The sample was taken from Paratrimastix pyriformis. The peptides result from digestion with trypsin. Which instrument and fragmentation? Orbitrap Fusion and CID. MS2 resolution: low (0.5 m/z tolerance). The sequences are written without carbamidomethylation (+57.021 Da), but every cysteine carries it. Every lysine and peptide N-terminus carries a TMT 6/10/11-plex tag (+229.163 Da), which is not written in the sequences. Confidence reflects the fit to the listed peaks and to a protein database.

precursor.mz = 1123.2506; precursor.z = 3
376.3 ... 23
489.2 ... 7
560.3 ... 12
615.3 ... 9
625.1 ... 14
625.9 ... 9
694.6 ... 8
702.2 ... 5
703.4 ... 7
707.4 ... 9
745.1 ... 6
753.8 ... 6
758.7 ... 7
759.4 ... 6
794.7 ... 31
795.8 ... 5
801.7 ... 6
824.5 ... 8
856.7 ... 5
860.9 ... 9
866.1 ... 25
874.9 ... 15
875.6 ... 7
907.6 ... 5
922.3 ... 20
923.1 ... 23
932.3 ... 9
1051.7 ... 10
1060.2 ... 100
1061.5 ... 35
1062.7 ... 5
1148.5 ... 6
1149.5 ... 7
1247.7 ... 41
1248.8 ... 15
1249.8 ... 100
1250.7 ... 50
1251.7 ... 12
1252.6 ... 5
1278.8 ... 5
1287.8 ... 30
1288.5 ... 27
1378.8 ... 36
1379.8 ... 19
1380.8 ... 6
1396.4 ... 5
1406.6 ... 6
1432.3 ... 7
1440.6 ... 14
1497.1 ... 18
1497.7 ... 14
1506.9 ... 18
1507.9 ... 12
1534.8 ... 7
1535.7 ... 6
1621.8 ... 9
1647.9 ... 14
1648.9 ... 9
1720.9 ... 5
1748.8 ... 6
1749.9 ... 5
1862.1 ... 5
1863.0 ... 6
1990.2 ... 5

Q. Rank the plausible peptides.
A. QSGTVDDESVGTEITLQEPMNLSFALK, probability 0.99

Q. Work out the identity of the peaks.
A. 376.3 = y1 | 489.2 = y2 | 560.3 = y3 | 707.4 = y4 | 753.8 = y11^2+ | 794.7 = y5 | 795.8 = y5 isotope | 824.5 = b14^2+ | 860.9 = y13^2+ | 866.1 = b15-18^2+ | 874.9 = b15^2+ | 907.6 = y6 | 932.3 = b7 | 1060.2 = b18^2+ | 1148.5 = b9 | 1247.7 = b10 | 1248.8 = b10 isotope | 1249.8 = y9 | 1250.7 = y9 isotope | 1278.8 = b22-18^2+ | 1287.8 = b22^2+ | 1378.8 = y10 | 1379.8 = y10 isotope | 1440.6 = b25^2+ | 1497.1 = b26^2+ or y26-18^2+ | 1506.9 = y11 | 1507.9 = y11 isotope | 1534.8 = b13 | 1535.7 = b13 isotope | 1647.9 = b14 | 1648.9 = b14 isotope | 1720.9 = y13 | 1748.8 = b15 | 1749.9 = b15 isotope | 1862.1 = b16 | 1863.0 = b16 isotope | 1990.2 = b17

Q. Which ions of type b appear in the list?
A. b7, b9, b10, b13, b14, b15, b16, b17, b18, b22 and b25.

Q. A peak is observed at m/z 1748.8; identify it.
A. m/z 1748.8 is b15: the first 15 residues (QSGTVDDESVGTEIT), charge 1+.

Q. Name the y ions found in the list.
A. y1, y2, y3, y4, y5, y6, y9, y10, y11 and y13.